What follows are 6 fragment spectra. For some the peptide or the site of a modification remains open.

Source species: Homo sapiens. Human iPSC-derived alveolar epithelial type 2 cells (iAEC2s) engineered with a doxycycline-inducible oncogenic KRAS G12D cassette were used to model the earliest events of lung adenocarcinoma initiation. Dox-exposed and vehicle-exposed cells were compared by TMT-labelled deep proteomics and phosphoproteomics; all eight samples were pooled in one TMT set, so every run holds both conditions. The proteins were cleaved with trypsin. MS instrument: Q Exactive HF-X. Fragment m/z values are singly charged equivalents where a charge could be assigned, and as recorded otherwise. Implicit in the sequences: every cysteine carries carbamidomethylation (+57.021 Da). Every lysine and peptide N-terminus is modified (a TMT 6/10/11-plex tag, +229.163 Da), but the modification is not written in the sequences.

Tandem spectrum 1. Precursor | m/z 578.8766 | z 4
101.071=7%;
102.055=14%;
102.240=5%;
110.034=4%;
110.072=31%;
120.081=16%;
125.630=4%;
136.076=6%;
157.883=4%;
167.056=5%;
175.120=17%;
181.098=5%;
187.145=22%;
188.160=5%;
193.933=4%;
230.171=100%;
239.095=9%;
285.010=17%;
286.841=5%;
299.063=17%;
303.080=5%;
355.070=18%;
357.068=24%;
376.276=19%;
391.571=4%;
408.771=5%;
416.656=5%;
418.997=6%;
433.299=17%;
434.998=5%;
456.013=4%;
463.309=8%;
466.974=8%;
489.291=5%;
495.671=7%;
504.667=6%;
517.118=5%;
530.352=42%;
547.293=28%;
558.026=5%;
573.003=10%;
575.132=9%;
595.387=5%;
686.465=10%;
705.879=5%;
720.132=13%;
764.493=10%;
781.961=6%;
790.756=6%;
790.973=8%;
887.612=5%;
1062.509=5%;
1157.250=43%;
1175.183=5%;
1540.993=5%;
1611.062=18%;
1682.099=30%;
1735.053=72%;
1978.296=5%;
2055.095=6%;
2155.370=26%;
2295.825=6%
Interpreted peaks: 376.276: y1; 433.299: y2; 530.352: y3; 408.771: b4++; 466.974: b8+++; 504.667: b9+++; 1611.062: b10; 1682.099: b11; 230.171: tag ion
Assignment: KGATPGKALVATPGK
How sure: fairly confident, 95%
PTMs: only the fixed ones
Organism: Homo sapiens

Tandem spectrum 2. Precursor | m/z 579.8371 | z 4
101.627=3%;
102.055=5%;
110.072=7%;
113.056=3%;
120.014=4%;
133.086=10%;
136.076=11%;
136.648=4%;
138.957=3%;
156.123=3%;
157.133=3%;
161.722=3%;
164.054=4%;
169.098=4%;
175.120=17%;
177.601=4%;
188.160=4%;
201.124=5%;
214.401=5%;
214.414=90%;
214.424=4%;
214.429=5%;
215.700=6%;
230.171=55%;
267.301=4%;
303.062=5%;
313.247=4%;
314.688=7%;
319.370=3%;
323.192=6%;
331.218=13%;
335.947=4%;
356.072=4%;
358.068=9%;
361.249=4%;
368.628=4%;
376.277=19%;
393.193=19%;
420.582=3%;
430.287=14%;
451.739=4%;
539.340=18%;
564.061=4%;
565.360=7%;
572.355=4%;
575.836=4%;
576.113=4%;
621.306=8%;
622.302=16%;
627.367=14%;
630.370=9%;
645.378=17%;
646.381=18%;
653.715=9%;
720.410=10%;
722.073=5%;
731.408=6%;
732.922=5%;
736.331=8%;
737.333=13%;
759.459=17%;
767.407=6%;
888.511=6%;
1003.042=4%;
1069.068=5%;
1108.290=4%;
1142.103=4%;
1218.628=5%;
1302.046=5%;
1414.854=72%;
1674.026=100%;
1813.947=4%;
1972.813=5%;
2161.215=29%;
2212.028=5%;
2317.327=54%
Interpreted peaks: none
Assignment: unassigned

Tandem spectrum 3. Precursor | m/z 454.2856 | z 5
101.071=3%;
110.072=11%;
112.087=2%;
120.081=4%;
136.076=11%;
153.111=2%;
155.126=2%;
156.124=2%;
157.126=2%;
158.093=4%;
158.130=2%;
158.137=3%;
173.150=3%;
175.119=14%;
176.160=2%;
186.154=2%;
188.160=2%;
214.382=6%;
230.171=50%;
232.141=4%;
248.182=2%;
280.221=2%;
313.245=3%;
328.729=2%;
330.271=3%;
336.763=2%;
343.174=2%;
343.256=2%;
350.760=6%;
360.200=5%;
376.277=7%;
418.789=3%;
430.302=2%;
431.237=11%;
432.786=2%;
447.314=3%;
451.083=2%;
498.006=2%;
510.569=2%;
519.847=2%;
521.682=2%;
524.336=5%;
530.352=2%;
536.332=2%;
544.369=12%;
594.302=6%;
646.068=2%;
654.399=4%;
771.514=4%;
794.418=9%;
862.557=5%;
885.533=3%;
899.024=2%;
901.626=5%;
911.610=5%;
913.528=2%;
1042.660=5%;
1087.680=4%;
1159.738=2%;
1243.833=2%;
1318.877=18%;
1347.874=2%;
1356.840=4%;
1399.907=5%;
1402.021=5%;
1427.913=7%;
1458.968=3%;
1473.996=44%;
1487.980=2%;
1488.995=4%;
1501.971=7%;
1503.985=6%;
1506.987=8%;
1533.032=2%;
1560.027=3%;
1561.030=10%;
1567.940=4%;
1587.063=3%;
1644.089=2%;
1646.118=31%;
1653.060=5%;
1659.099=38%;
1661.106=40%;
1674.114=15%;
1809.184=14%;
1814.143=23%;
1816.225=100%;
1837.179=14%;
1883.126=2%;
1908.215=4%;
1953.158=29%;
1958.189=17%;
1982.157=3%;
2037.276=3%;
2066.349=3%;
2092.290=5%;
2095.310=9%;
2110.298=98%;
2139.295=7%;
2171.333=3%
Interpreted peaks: none
Assignment: unidentified

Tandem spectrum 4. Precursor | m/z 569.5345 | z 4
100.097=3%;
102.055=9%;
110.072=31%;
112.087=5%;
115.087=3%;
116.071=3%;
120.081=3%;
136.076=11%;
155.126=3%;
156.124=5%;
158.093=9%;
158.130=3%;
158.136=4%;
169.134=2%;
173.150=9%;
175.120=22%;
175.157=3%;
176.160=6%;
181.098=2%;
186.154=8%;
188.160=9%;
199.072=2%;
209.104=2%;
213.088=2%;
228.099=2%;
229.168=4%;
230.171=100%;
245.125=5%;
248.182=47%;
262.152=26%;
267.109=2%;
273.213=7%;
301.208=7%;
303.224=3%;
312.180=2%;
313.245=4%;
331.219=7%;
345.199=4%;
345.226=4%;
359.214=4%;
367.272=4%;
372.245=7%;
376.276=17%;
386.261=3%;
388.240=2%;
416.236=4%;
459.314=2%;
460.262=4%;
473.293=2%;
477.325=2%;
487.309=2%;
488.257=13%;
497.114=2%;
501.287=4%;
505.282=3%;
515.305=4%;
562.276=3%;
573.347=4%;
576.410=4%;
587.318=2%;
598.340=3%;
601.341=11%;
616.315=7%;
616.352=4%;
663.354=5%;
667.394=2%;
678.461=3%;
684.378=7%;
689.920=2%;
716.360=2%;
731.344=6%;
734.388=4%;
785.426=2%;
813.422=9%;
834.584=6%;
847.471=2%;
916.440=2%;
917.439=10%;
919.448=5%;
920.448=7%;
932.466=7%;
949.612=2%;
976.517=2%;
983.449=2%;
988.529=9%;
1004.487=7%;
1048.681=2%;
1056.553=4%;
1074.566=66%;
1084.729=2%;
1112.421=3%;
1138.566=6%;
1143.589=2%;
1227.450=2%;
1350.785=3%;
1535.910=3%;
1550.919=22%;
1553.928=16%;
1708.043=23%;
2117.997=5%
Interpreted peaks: none
Assignment: no reliable match

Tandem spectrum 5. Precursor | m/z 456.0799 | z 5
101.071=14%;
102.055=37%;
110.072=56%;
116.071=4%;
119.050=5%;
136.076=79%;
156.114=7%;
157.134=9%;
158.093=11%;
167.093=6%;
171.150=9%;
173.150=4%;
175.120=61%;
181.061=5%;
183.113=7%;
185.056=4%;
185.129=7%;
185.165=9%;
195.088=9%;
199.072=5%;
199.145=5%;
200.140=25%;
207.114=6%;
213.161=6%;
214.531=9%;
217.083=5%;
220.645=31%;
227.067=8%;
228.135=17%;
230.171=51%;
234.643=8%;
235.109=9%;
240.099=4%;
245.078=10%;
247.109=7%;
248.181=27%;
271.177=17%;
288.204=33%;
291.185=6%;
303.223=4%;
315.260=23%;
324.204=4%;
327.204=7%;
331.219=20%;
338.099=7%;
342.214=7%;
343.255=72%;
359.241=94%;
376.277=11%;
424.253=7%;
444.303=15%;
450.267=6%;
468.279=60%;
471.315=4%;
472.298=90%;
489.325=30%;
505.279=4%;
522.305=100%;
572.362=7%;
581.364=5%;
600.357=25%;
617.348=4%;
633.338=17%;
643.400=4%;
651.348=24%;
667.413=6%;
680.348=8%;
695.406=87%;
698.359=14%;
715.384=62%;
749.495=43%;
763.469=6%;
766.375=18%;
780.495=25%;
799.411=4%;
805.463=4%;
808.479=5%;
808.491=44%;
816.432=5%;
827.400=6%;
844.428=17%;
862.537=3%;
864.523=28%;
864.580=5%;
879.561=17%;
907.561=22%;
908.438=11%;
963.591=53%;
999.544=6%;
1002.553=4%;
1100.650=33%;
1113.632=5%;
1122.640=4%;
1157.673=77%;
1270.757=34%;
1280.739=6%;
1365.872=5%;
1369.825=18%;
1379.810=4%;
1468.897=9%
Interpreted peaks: 175.120: y1; 288.204: y2; 1157.673: y10; 1369.825: y12; 1468.897: y13; 343.255: b1; 808.491: b5; 907.561: b6; 158.093: y1-NH3; 271.177: y2-NH3; 315.260: a1; 780.495: a5; 879.561: a6; 101.071: Q immonium; 110.072: H immonium; 230.171: tag ion
Assignment: LHSLQVLVLSNNALRTLR
How sure: tentative, 55%

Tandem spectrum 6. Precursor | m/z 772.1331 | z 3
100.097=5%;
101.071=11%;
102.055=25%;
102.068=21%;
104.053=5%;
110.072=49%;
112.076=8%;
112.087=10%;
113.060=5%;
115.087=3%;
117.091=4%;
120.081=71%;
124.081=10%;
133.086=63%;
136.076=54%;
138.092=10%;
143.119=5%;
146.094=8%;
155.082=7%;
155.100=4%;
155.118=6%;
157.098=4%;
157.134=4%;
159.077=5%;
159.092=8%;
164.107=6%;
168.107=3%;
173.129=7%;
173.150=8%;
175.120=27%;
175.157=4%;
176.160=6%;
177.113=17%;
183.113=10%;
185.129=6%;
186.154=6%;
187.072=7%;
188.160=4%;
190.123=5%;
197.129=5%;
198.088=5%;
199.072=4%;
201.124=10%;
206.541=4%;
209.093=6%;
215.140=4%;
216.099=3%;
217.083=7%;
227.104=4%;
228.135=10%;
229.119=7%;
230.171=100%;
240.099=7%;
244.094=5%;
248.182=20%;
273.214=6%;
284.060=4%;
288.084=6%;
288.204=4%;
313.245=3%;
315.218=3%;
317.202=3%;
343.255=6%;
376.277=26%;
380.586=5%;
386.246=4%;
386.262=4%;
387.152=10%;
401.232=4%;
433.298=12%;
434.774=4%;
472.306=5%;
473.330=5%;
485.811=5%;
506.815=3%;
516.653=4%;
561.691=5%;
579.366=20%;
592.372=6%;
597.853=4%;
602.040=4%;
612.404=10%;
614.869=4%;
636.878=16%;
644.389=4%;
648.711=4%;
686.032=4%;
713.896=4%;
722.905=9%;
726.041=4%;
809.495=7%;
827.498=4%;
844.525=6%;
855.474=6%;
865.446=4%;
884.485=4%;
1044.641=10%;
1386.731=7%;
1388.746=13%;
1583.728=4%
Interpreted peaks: none
Assignment: no peptide assigned